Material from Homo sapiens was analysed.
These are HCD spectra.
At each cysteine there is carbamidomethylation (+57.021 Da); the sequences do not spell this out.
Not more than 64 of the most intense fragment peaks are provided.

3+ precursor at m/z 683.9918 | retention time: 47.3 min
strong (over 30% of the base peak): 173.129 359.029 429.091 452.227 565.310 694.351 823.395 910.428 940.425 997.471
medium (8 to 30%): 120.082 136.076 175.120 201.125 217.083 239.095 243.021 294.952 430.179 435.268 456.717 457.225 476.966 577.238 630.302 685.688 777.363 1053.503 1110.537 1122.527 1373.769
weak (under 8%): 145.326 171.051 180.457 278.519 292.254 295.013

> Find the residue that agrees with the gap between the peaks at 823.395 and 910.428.
The match is serine (S): gap 87.033, residue mass 87.032.

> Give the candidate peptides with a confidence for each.
SLYEHFYLSSEELNYR 99%

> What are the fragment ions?
  120.082 imm. F
  136.076 imm. Y
  173.129 a2
  175.120 y1
  201.125 b2
  217.083 int SE
  452.227 y3
  565.310 y4
  577.238 int YEHF
  694.351 y5
  777.363 b6
  823.395 y6
  910.428 y7
  940.425 b7
  997.471 y8
  1053.503 b8
  1110.537 y9
  1122.527 b9-H2O

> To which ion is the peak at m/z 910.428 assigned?
m/z 910.428 = y7; the last 7 residues (SEELNYR), charge 1+.